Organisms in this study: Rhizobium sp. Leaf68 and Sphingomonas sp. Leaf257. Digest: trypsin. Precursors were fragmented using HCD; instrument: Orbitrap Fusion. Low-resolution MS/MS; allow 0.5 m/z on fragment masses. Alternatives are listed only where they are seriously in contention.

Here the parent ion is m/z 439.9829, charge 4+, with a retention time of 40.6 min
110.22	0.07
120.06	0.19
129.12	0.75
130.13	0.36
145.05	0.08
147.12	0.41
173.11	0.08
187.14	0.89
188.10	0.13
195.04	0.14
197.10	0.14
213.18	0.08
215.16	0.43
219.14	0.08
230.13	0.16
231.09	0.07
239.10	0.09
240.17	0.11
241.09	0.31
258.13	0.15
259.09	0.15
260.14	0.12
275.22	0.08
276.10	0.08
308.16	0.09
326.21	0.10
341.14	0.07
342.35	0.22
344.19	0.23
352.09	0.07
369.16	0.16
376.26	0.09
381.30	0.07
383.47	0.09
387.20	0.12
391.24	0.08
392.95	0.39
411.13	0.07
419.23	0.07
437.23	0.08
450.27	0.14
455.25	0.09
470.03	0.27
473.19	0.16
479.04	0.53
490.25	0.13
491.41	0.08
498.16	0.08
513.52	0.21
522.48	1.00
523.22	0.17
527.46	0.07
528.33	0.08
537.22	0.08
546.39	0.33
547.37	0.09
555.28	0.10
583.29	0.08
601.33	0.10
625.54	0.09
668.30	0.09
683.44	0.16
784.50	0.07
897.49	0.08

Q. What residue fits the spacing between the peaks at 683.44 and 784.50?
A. Peak-to-peak difference 101.06; matches threonine (T), residue mass 101.05.

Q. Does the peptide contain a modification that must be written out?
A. No, none.

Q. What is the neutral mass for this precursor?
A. That works out to 1755.902 Da: (m/z − 1.00728) × 4.

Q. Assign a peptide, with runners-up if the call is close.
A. TLEEQLSGDTHGLTKK
Certainty: 99%

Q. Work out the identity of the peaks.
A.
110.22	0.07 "H immonium"
120.06	0.19 "unknown"
129.12	0.75 "y_1-H2O"
130.13	0.36 "unknown"
145.05	0.08 "unknown"
147.12	0.41 "y_1"
173.11	0.08 "unknown"
187.14	0.89 "a_2"
188.10	0.13 "unknown"
195.04	0.14 "unknown"
197.10	0.14 "b_2-H2O"
213.18	0.08 "unknown"
215.16	0.43 "b_2"
219.14	0.08 "unknown"
230.13	0.16 "unknown"
231.09	0.07 "unknown"
239.10	0.09 "unknown"
240.17	0.11 "unknown"
241.09	0.31 "unknown"
258.13	0.15 "unknown"
259.09	0.15 "unknown"
260.14	0.12 "unknown"
275.22	0.08 "y_2"
276.10	0.08 "unknown"
308.16	0.09 "unknown"
326.21	0.10 "b_3-H2O"
341.14	0.07 "unknown"
342.35	0.22 "y_6^2"
344.19	0.23 "b_3"
352.09	0.07 "unknown"
369.16	0.16 "unknown"
376.26	0.09 "y_3"
381.30	0.07 "unknown"
383.47	0.09 "unknown"
387.20	0.12 "unknown"
391.24	0.08 "unknown"
392.95	0.39 "y_7^2"
411.13	0.07 "unknown"
419.23	0.07 "unknown"
437.23	0.08 "unknown"
450.27	0.14 "y_8^2"
455.25	0.09 "b_4-H2O"
470.03	0.27 "unknown"
473.19	0.16 "b_4"
479.04	0.53 "y_9^2"
490.25	0.13 "unknown"
491.41	0.08 "unknown"
498.16	0.08 "unknown"
513.52	0.21 "unknown"
522.48	1.00 "y_10^2"
523.22	0.17 "unknown"
527.46	0.07 "unknown"
528.33	0.08 "y_5-H2O"
537.22	0.08 "unknown"
546.39	0.33 "y_5"
547.37	0.09 "y_5 M+1"
555.28	0.10 "unknown"
583.29	0.08 "b_5-H2O"
601.33	0.10 "b_5"
625.54	0.09 "unknown"
668.30	0.09 "unknown"
683.44	0.16 "y_6"
784.50	0.07 "y_7"
897.49	0.08 "unknown"

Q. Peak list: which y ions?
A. y1, y2, y3, y5, y6, y7, y8, y9 and y10.